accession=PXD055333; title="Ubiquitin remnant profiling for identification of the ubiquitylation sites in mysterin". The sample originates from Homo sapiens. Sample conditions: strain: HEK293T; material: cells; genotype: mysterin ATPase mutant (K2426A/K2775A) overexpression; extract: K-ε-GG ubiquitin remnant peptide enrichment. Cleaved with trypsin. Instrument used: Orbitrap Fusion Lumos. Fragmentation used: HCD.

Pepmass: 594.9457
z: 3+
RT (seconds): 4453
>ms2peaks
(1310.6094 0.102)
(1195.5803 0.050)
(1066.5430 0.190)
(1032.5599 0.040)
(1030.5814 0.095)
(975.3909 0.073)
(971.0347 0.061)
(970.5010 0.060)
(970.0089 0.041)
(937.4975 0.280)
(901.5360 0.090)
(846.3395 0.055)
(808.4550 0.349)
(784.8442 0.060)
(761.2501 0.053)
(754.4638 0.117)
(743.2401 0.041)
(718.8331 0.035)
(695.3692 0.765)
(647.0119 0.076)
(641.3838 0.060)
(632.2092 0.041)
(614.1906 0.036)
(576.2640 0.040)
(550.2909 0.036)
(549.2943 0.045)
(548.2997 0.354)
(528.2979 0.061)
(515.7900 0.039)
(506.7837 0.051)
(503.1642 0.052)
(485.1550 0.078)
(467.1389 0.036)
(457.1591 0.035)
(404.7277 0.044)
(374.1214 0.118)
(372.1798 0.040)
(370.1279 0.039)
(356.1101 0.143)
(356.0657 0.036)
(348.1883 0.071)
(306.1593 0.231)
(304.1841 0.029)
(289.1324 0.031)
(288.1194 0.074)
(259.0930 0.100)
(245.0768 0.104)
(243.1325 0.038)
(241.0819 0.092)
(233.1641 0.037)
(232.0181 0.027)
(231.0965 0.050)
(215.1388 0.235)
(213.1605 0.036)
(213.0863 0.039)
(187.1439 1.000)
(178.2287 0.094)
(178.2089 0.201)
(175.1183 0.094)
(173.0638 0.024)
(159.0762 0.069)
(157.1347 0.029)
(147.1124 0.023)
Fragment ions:
ion	m/z
y1	175.1183
y2	306.1593
y3	548.2997
y4	695.3692
y4(2+)	348.1883
y5	808.4550
y5(2+)	404.7277
y6	937.4975
y7	1066.5430
y8	1195.5803
y9	1310.6094
y11(2+)	784.8442
b2	215.1388
b7	846.3395
b8	975.3909
y2-17	289.1324
a2	187.1439
int(EE-28)	231.0965
int(EE-18)	241.0819
int(LE)	243.1325
int(ED)	245.0768
int(EE)	259.0930
int(EED-18)	356.1101
int(LEE)	372.1798
int(EED)	374.1214
int(EEDE)	503.1642
Assignment: TLEEDEEELFK[+114.0429]MR
Match probability: 99%
Mods: a diglycine remnant of ubiquitin on K11; Monoisotopic mass: 1781.8142 Da; Matched intensity: 70%; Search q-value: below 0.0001; Protein: Ran-specific GTPase-activating protein (RANBP1, P43487); Measured neutral mass: 1781.815 Da; Order not fixed by the main ion series: T1-L2